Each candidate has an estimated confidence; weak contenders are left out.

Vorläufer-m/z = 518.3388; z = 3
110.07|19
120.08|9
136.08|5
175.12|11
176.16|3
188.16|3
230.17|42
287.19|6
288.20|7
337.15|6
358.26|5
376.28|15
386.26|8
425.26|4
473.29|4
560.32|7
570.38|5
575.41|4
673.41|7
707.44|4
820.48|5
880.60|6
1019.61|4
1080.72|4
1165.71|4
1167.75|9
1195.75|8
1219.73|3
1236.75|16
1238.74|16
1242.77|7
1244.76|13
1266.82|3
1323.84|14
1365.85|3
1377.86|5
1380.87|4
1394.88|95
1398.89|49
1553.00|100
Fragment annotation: 376.28: y1 +K(tmt), 880.60: y3 +FK(tmt), 1080.72: y5 +SL, 1167.75: y6 +S, 1266.82: y7 +V, 287.19: b1 +(tmt)-G, 386.26: b2 +V, 473.29: b3 +S, 560.32: b4 +S, 673.41: b5 +L, 820.48: b6 +F, 358.26: a2, 1553.00: prec, 120.08: imm F, 230.17: whole tag
Suggested sequence: (tmt)-GVSSLFK(tmt)K(tmt) (confident)
Mods: a TMT 6/10/11-plex tag on the N-terminus, a TMT 6/10/11-plex tag on K7 and a TMT 6/10/11-plex tag on K8; Theoretical neutral mass: 1551.9957 Da; Precursor error: -0.7 ppm; Explained intensity: 42%; Cleavages seen: 7 of 7; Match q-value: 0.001; Protein match: Guanylate-binding protein 6 (GBP6, Q6ZN66); Neutral mass: 1551.995 Da

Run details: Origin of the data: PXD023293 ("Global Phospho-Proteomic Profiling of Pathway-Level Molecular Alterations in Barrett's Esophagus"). The analysed material came from Homo sapiens. Recorded for this sample: material: esophageal biopsy; multiplexed: Barrett's esophagus, paired adjacent normal and non-Barrett's control biopsies. The peptides result from digestion with trypsin. Spectra from Q Exactive HF-X. These are deconvoluted peaks, so an ion of higher charge, the precursor included, can appear at its 1+ m/z.